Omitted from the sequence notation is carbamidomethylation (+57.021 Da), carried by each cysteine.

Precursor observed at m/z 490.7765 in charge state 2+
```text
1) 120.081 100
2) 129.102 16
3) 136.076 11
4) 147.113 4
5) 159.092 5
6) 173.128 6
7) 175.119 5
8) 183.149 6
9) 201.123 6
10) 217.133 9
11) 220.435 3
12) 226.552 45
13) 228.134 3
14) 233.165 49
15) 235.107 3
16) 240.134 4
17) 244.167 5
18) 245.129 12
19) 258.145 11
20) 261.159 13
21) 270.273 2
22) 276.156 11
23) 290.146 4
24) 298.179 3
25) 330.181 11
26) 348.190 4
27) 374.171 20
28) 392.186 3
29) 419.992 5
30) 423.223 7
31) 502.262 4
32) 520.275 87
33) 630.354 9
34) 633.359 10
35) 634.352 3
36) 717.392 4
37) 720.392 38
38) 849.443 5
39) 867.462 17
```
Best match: IFSLPFEK - 99%
PTMs: none
Theoretical neutral mass: 979.5379 Da
Error: +0.6 ppm
Intensity explained: 79%
Bonds covered: 7 of 7
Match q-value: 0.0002
Protein match: ABC-type multidrug transport system, ATPase and permease component (Ferpe_1072, H9UCD5)
Residues: 320-327
Observed mass: 979.538 Da
Residues whose order the peaks leave open: none
What each peak is: y1 (147.113); y2 (276.156); y3 (423.223); y4 (520.275); y5 (633.359); y6 (720.392); y7 (867.462); b2 (261.159); b3 (348.190); y1-H2O (129.102); y2-H2O (258.145); y4-H2O (502.262); y7-H2O (849.443); b3-H2O (330.181); a2 (233.165); SL-CO internal (173.128); SL internal (201.123); PF-CO internal (217.133); FS internal (235.107); PF internal (245.129); PFE internal (374.171); immonium F (120.081)

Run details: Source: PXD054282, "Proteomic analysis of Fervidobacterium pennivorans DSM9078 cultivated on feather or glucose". Organism(s): Fervidobacterium pennivorans DSM 9078. Sample conditions: strain: DSM 9078; genome: CP003260. Proteolysis was carried out with trypsin. Tandem mass spectra were obtained on Orbitrap Exploris 480.